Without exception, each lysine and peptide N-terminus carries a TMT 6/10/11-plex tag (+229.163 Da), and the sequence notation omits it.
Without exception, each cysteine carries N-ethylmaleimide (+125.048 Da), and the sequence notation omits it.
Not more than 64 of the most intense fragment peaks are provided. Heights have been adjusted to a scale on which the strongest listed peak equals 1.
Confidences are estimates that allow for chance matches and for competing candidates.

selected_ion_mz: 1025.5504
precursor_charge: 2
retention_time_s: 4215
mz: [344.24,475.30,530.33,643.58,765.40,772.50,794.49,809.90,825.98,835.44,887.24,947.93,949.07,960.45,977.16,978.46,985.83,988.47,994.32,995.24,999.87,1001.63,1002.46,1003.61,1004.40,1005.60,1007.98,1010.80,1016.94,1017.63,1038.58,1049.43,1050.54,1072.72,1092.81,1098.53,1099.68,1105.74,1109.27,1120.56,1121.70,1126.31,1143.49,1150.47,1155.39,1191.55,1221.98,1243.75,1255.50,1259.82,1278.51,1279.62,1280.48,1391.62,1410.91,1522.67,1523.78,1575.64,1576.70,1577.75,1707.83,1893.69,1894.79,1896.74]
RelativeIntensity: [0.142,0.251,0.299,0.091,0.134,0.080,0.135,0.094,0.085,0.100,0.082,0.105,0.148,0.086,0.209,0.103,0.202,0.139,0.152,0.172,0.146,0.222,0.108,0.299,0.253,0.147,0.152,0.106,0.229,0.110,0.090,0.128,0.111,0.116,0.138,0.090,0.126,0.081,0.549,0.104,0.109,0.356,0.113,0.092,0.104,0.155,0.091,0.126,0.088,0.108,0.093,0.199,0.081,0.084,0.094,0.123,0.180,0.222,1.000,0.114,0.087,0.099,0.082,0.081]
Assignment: NMPSLSAATLASLGGTSSR - very likely, 90%
Monoisotopic mass: 2049.0727 Da; Mass error: +6.6 ppm; Share of listed intensity explained: 17%; Bond coverage: 8 of 18; From protein: Leucine-rich repeat flightless-interacting protein 1 (Lrrfip1, Q3UZ39); Taxon: Mus musculus; Precursor neutral mass: 2049.086 Da; Order not fixed by the main ion series: P3-S4, T9-L10, A11-R19
Labelled peaks:
344.24 b1
475.30 b2
772.50 b5
835.44 y9
1001.63 b8
1002.46 b8 13C
1049.43 y11
1120.56 y12
1191.55 y13
1278.51 y14
1391.62 y15
1575.64 y17

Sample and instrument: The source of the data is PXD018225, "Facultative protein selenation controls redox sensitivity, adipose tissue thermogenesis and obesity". In terms of species, the sample is from Mus musculus. The proteins underwent trypsin digestion. Acquisition: CID on LTQ Orbitrap Velos. Low-resolution MS/MS; allow 0.5 m/z on fragment masses.